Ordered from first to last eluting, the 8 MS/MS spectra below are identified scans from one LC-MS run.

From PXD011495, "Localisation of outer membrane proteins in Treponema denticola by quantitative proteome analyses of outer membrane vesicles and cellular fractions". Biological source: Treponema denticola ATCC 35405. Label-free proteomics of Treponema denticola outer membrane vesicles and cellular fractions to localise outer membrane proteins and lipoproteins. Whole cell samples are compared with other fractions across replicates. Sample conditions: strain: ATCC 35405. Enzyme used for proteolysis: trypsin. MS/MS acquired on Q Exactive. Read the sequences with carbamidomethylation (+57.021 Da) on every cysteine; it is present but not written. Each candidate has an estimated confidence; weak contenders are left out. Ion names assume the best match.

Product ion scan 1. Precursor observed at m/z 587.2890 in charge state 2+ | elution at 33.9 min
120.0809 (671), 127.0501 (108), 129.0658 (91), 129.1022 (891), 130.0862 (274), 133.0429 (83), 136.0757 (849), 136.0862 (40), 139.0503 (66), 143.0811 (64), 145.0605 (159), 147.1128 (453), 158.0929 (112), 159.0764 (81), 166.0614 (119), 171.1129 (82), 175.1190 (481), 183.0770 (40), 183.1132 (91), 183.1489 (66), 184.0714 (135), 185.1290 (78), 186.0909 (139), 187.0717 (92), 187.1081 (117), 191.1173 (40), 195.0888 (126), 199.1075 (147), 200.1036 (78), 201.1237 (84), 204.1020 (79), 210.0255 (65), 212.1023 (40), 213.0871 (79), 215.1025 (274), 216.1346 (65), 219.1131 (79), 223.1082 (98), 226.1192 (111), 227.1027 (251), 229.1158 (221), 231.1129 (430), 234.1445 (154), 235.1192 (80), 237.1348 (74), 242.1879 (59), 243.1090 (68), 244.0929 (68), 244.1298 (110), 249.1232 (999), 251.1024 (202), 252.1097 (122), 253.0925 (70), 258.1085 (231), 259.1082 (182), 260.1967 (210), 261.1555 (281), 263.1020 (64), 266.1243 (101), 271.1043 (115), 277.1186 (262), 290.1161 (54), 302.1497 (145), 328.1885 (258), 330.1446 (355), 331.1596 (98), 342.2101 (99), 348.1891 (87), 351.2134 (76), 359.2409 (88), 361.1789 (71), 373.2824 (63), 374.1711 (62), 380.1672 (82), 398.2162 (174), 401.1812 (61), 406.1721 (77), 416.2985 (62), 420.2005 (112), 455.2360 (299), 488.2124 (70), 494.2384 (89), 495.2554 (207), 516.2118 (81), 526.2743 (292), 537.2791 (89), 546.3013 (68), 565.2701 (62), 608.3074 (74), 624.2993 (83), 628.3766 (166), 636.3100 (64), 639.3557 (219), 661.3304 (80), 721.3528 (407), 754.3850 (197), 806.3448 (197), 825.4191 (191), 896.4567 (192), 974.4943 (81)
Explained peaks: 120.0809 -> imm. F, 129.1022 -> y1-H2O, 130.0862 -> y1-NH3, 147.1128 -> y1, 244.1298 -> y2-NH3, 249.1232 -> a2, 258.1085 -> int(AAD), 259.1082 -> b2-H2O, 261.1555 -> y2, 266.1243 -> int(AGH), 277.1186 -> b2, 330.1446 -> b3-H2O, 380.1672 -> int(AGHN), 398.2162 -> y3, 401.1812 -> b4-H2O, 455.2360 -> y4, 516.2118 -> b5-H2O, 526.2743 -> y5, 639.3557 -> y6, 754.3850 -> y7, 825.4191 -> y8, 896.4567 -> y9
Best hit: EFAADLAGHNK via the M+1 peak (0.99)

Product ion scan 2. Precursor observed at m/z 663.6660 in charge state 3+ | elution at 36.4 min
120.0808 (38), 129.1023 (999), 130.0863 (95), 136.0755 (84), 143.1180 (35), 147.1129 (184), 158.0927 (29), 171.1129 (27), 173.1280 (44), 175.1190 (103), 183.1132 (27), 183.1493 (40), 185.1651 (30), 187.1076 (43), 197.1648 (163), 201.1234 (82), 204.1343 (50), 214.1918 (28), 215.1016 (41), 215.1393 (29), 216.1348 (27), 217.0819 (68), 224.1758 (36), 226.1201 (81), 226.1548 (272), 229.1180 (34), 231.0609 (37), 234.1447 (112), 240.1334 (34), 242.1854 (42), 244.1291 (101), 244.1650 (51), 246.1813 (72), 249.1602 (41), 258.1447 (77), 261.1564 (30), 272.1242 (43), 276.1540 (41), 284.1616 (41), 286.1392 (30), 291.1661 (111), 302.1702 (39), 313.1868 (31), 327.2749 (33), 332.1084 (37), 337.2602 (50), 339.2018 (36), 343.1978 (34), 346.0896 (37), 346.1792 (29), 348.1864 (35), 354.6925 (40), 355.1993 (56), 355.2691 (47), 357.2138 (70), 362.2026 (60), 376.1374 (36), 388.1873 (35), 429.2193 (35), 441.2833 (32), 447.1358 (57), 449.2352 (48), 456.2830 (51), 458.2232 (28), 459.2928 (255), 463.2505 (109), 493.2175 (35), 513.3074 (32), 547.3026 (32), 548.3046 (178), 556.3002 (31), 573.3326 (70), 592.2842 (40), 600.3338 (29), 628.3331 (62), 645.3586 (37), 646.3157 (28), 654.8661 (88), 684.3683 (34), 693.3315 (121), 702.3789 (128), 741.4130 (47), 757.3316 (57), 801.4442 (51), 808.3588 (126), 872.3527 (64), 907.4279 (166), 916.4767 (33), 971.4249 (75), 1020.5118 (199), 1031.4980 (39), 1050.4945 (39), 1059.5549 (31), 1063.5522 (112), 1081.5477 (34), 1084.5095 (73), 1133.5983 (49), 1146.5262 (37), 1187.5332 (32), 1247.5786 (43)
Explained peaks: 129.1023 -> y1-H2O, 130.0863 -> y1-NH3, 147.1129 -> y1, 201.1234 -> a2, 216.1348 -> y2-H2O, 229.1180 -> b2, 234.1447 -> y2, 272.1242 -> int(VDG), 286.1392 -> int(DGI), 313.1868 -> int(PKS), 332.1084 -> int(TDD), 339.2018 -> b3-H2O, 343.1978 -> int(DKV), 346.0896 -> int(DDD), 357.2138 -> b3, 362.2026 -> b7-H2O 2+, 441.2833 -> y4-H2O, 447.1358 -> int(TDDD), 456.2830 -> b4, 458.2232 -> int(DKVD), 459.2928 -> y4, 573.3326 -> y5, 600.3338 -> a6, 628.3331 -> b6, 684.3683 -> y6-H2O, 702.3789 -> y6, 741.4130 -> b7, 801.4442 -> y7, 916.4767 -> y8, 1031.4980 -> y9, 1146.5262 -> y10, 1187.5332 -> b11, 1247.5786 -> y11
Best hit: IDKVDGITDDDVENPKSK via the M+1 peak (0.99)

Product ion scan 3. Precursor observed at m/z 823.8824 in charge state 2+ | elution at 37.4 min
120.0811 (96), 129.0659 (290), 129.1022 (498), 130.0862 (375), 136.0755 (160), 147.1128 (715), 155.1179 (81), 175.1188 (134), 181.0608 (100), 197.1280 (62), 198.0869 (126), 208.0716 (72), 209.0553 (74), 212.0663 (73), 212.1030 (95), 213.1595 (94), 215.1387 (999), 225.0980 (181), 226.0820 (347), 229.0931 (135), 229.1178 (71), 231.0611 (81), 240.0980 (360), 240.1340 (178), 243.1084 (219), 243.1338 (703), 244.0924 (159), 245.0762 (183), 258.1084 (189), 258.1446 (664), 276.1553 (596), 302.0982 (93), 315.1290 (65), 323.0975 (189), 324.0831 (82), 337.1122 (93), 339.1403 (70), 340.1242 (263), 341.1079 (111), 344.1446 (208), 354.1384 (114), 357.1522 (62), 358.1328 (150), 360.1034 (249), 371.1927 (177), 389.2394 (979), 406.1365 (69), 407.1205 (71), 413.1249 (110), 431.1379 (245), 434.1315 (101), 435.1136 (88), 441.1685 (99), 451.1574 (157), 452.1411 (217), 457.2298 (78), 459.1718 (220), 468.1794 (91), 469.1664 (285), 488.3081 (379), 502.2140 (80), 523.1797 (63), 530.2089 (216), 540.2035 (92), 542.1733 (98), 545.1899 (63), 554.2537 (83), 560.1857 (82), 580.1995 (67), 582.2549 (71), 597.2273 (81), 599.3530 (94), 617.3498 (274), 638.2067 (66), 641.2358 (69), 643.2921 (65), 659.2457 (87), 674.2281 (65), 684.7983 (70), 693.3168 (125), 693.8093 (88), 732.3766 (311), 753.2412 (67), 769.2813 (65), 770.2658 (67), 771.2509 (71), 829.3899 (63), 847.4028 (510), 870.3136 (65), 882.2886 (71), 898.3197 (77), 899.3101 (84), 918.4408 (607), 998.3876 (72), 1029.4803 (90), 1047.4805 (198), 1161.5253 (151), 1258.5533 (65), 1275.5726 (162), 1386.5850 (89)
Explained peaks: 129.1022 -> y1-H2O, 130.0862 -> y1-NH3, 147.1128 -> y1, 213.1595 -> int(VL), 215.1387 -> a2, 226.0820 -> int(NE-H2O), 229.0931 -> int(NN), 229.1178 -> int(EV), 231.0611 -> int(DD), 240.0980 -> int(EQ-H2O), 243.1084 -> int(QN), 243.1338 -> b2, 244.0924 -> int(NE), 245.0762 -> int(DE), 258.1084 -> int(EQ), 258.1446 -> y2-H2O, 276.1553 -> y2, 302.0982 -> int(ADD), 315.1290 -> int(NEA), 340.1242 -> int(NNE-H2O), 344.1446 -> int(DEV), 357.1522 -> int(QNN), 358.1328 -> int(NNE), 360.1034 -> int(DDE), 371.1927 -> b3, 389.2394 -> y3, 431.1379 -> int(EADD), 457.2298 -> int(DEVL), 459.1718 -> int(DDEV), 488.3081 -> y4, 582.2549 -> b5-NH3, 617.3498 -> y5, 693.3168 -> y12-H2O 2+, 693.8093 -> y12-NH3 2+, 732.3766 -> y6, 829.3899 -> y7-H2O, 847.4028 -> y7, 918.4408 -> y8, 1029.4803 -> y9-H2O, 1047.4805 -> y9, 1161.5253 -> y10, 1258.5533 -> y11-NH3, 1275.5726 -> y11
Best hit: IEQNNEADDEVLEK via the M+1 peak (0.99)

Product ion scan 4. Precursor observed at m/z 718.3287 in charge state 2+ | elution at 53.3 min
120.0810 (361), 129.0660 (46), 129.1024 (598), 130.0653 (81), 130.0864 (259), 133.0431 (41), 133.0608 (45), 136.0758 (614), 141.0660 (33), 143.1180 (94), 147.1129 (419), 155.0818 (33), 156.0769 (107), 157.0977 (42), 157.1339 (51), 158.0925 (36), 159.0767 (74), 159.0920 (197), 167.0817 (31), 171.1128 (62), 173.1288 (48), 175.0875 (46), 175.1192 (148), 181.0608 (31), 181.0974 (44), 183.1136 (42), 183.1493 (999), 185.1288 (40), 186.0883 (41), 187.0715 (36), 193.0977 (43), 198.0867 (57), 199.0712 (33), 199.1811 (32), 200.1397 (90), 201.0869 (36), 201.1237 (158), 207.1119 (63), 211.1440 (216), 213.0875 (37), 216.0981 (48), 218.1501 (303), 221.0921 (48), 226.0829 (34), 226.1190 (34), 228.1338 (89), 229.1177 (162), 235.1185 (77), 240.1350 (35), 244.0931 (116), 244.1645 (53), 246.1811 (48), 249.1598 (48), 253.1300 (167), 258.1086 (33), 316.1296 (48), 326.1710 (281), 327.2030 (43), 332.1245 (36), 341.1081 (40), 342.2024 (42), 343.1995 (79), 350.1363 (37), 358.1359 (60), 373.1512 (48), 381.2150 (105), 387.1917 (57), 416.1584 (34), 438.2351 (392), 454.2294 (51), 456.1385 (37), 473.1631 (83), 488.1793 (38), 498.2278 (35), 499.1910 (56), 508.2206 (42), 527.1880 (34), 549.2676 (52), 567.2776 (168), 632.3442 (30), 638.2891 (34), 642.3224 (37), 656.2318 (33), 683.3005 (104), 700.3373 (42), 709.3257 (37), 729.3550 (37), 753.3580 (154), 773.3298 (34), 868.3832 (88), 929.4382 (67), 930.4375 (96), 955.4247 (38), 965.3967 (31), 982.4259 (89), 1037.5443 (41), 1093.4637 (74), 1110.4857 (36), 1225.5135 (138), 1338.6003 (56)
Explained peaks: 129.1024 -> y1-H2O, 130.0864 -> y1-NH3, 136.0758 -> imm. Y, 147.1129 -> y1, 159.0767 -> int(EG-CO), 159.0920 -> imm. W, 183.1493 -> a2, 187.0715 -> int(EG), 193.0977 -> int(GY-CO), 200.1397 -> y2-H2O, 201.1237 -> y2-NH3, 211.1440 -> b2, 216.0981 -> int(DQ-CO), 218.1501 -> y2, 221.0921 -> int(GY), 229.1177 -> int(LD), 244.0931 -> int(DQ), 316.1296 -> int(WE), 326.1710 -> b3, 332.1245 -> int(EGY-H2O), 350.1363 -> int(EGY), 358.1359 -> int(DQN), 373.1512 -> int(WEG), 381.2150 -> y3, 416.1584 -> int(NDW), 438.2351 -> y4, 454.2294 -> b4, 473.1631 -> int(DQND), 488.1793 -> int(DWEG), 549.2676 -> y5-H2O, 567.2776 -> y5, 683.3005 -> b6, 709.3257 -> parent-H2O 2+, 753.3580 -> y6, 868.3832 -> y7, 965.3967 -> y8-NH3, 982.4259 -> y8, 1093.4637 -> y9-NH3, 1110.4857 -> y9, 1225.5135 -> y10, 1338.6003 -> y11
Best hit: PLDQNDWEGYAK (0.99)

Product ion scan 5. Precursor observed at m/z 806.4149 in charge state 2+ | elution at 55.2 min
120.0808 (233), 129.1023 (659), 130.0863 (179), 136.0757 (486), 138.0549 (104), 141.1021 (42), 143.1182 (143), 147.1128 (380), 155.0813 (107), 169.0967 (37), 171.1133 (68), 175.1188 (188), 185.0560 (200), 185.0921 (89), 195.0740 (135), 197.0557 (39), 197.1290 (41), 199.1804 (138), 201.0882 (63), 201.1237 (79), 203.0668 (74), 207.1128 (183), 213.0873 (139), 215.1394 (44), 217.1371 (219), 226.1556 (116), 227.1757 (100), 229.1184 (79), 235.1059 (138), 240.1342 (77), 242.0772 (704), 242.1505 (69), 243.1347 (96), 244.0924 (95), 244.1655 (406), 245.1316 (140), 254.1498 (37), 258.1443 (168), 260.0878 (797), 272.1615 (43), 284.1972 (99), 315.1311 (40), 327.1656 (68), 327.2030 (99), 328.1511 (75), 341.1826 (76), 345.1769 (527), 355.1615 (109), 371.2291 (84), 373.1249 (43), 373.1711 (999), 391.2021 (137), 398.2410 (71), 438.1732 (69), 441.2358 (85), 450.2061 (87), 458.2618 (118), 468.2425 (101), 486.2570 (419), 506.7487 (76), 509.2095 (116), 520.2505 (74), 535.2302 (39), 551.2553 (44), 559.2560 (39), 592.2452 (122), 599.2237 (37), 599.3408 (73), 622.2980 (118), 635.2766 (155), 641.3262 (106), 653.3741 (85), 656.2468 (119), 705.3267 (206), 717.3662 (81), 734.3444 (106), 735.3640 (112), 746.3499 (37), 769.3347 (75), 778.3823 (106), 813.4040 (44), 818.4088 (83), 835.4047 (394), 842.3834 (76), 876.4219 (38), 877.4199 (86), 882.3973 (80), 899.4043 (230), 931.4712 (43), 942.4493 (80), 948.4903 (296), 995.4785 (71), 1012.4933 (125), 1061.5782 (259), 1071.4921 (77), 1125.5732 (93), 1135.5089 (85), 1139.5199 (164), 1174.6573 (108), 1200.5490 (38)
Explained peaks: 129.1023 -> y1-H2O, 130.0863 -> y1-NH3, 147.1128 -> y1, 185.0560 -> b2-H2O, 203.0668 -> b2, 226.1556 -> y2-H2O, 240.1342 -> int(SGL-H2O), 242.0772 -> b3-H2O, 244.1655 -> y2, 258.1443 -> int(SGL), 260.0878 -> b3, 284.1972 -> int(GLI), 315.1311 -> int(NEA), 327.2030 -> y3-CH4SO, 345.1769 -> a4, 355.1615 -> b4-H2O, 371.2291 -> int(SGLI), 373.1711 -> b4, 391.2021 -> y3, 398.2410 -> y4-CH4SO, 438.1732 -> int(GHNE), 450.2061 -> y8 2+, 458.2618 -> a5, 468.2425 -> b5-H2O, 486.2570 -> b5, 506.7487 -> y9 2+, 599.3408 -> b6, 641.3262 -> y6-CH4SO, 705.3267 -> y6, 778.3823 -> y7-CH4SO, 835.4047 -> y8-CH4SO, 842.3834 -> y7, 899.4043 -> y8, 948.4903 -> y9-CH4SO, 1012.4933 -> y9, 1061.5782 -> y10-CH4SO, 1125.5732 -> y10, 1174.6573 -> y11-CH4SO
Best hit: DSGLIILGHNEAM[Oxidation]PK via the M+1 peak (0.99)

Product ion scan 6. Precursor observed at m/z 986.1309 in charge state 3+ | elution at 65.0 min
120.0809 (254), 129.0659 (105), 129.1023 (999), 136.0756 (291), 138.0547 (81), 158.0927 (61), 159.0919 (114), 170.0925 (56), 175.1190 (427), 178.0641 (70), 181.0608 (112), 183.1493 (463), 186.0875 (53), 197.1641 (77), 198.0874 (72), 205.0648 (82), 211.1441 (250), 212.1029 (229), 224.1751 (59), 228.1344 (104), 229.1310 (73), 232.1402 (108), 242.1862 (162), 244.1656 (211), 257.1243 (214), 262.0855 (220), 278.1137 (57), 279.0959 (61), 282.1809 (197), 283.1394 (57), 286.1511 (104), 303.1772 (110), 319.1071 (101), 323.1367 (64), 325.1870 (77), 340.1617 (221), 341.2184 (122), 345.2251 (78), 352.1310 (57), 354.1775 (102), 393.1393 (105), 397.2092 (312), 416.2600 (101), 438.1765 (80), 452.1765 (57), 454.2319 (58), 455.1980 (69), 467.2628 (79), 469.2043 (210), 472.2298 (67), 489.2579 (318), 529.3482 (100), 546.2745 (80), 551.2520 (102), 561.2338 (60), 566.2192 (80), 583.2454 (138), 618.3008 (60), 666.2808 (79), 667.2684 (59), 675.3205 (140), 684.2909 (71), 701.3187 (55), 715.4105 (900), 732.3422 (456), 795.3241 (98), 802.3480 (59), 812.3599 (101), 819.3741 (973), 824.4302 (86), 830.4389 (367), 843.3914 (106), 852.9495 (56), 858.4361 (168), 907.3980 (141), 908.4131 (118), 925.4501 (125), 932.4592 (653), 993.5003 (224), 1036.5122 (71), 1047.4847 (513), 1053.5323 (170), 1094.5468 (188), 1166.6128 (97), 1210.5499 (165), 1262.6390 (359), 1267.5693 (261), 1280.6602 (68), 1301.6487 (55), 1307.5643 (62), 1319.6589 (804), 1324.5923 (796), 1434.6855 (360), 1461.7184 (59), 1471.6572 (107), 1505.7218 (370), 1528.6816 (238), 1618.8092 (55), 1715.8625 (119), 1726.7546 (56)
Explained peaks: 120.0809 -> imm. F, 136.0756 -> imm. Y, 158.0927 -> y1-NH3, 159.0919 -> imm. W, 175.1190 -> y1, 224.1751 -> b2-H2O, 242.1862 -> b2, 278.1137 -> int(GGY), 286.1511 -> y2-NH3, 303.1772 -> y2, 319.1071 -> int(NM[Oxidation]G), 325.1870 -> int(LPN), 340.1617 -> int(PNQ), 352.1310 -> int(M[Oxidation]GF), 393.1393 -> int(GGYD), 454.2319 -> b8-H2O 2+, 469.2043 -> int(PNQE), 472.2298 -> y3-NH3, 489.2579 -> y3, 583.2454 -> int(PNQEN), 618.3008 -> y4, 675.3205 -> y5, 684.2909 -> int(PNQENT), 732.3422 -> y6, 802.3480 -> y7-NH3, 819.3741 -> y7, 824.4302 -> b7, 932.4592 -> y8, 1036.5122 -> b9-NH3, 1047.4847 -> y9, 1053.5323 -> b9, 1166.6128 -> b10, 1210.5499 -> y10, 1262.6390 -> b11-H2O, 1267.5693 -> y11, 1280.6602 -> b11, 1307.5643 -> y12-NH3, 1324.5923 -> y12, 1471.6572 -> y13, 1528.6816 -> y14
Best hit: KLPNQENTQLNM[Oxidation]GFGGYDISGGEWQR via the M+1 peak (0.99)

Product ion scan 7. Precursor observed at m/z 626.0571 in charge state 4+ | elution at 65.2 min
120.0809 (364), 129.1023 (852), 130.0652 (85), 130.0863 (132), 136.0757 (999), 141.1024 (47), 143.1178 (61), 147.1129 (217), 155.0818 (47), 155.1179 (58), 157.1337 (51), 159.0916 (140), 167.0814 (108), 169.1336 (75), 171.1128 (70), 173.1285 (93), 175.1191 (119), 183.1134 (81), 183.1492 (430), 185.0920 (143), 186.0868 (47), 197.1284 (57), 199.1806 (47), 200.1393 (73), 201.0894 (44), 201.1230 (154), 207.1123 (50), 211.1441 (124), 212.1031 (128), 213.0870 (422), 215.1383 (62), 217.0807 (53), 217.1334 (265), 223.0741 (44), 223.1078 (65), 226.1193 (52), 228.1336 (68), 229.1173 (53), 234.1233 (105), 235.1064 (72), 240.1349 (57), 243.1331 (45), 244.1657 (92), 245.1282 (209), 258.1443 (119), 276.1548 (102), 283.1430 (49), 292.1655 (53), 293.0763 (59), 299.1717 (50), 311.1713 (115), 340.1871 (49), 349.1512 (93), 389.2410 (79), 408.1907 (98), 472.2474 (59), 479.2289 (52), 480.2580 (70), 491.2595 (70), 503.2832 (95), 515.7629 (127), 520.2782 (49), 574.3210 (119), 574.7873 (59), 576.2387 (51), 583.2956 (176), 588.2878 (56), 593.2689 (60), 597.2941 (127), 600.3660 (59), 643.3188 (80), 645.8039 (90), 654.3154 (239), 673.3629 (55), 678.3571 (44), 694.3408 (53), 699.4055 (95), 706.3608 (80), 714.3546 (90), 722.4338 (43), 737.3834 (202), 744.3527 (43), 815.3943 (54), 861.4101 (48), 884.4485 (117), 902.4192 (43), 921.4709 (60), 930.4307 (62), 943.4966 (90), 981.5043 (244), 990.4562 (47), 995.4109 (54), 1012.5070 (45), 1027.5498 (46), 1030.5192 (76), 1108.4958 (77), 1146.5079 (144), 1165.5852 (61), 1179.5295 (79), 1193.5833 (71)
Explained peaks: 120.0809 -> imm. F, 129.1023 -> y1-H2O, 130.0863 -> y1-NH3, 136.0757 -> imm. Y, 147.1129 -> y1, 183.1134 -> b2-NH3, 200.1393 -> b2, 258.1443 -> y2-H2O, 276.1548 -> y2, 299.1717 -> int(ANL), 349.1512 -> int(YAN), 389.2410 -> y3, 408.1907 -> int(PFY), 472.2474 -> b8 2+, 479.2289 -> int(PFYA), 491.2595 -> y8 2+, 503.2832 -> y4, 515.7629 -> b9 2+, 574.3210 -> y5, 588.2878 -> b10-H2O 2+, 593.2689 -> int(PFYAN), 597.2941 -> b10 2+, 600.3660 -> b5, 645.8039 -> b11-NH3 2+, 654.3154 -> b11 2+, 706.3608 -> int(PFYANL), 737.3834 -> y6, 884.4485 -> y7, 981.5043 -> y8, 990.4562 -> b17-H2O 2+, 1012.5070 -> b9-H2O, 1030.5192 -> b9, 1165.5852 -> a10, 1193.5833 -> b10
Best hit: KALMRPMDSYNPDPFYANLEK via the M+1 peak (0.99)

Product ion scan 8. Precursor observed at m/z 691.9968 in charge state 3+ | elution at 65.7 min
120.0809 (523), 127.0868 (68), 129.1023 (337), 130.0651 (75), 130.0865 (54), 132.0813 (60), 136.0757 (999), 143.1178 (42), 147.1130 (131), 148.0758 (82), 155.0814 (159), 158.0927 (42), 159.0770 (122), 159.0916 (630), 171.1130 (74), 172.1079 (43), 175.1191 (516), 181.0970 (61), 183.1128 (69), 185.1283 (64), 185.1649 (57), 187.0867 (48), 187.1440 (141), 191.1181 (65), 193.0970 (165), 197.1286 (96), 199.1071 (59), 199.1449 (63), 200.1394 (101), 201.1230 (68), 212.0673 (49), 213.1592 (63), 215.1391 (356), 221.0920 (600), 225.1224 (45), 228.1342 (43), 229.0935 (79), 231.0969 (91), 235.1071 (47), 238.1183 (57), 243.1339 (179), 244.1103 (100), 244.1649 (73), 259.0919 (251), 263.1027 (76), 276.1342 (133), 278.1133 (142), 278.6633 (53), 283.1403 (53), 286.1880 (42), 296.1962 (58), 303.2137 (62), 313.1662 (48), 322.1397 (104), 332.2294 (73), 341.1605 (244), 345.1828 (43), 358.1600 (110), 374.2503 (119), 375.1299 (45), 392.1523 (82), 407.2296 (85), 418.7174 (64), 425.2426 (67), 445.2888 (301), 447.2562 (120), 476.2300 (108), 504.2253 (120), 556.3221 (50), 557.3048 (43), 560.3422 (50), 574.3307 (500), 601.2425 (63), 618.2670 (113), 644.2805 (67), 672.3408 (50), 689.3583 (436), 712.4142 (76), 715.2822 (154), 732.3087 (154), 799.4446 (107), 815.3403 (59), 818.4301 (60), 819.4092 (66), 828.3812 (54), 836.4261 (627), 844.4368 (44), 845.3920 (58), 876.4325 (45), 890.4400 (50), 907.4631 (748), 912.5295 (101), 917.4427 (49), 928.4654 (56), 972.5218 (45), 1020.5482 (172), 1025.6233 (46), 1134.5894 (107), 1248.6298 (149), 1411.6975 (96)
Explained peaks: 120.0809 -> imm. F, 127.0868 -> int(PG-CO), 136.0757 -> imm. Y, 155.0814 -> int(PG), 158.0927 -> y1-NH3, 159.0770 -> int(GT), 159.0916 -> imm. W, 171.1130 -> int(TP-CO), 175.1191 -> y1, 181.0970 -> int(TP-H2O), 185.1283 -> int(LA), 193.0970 -> a2, 199.1071 -> int(TP), 200.1394 -> int(AK), 221.0920 -> b2, 228.1342 -> int(NL), 229.0935 -> int(NN), 235.1071 -> int(FD-CO), 244.1103 -> int(GW), 263.1027 -> int(FD), 278.1133 -> int(YN), 278.6633 -> y5-H2O 2+, 286.1880 -> y2-NH3, 303.2137 -> y2, 322.1397 -> b3, 341.1605 -> int(PGW), 345.1828 -> y6 2+, 374.2503 -> y3, 418.7174 -> y7 2+, 445.2888 -> y4, 504.2253 -> int(PGWY), 556.3221 -> y5-H2O, 557.3048 -> y5-NH3, 574.3307 -> y5, 618.2670 -> int(PGWYN), 644.2805 -> b6-H2O, 689.3583 -> y6, 732.3087 -> int(PGWYNN), 836.4261 -> y7, 876.4325 -> y15 2+, 890.4400 -> y8-NH3, 907.4631 -> y8, 1020.5482 -> y9, 1134.5894 -> y10, 1248.6298 -> y11, 1411.6975 -> y12
Best hit: YGTPGWYNNLAFDEAAKR via the M+1 peak (0.99)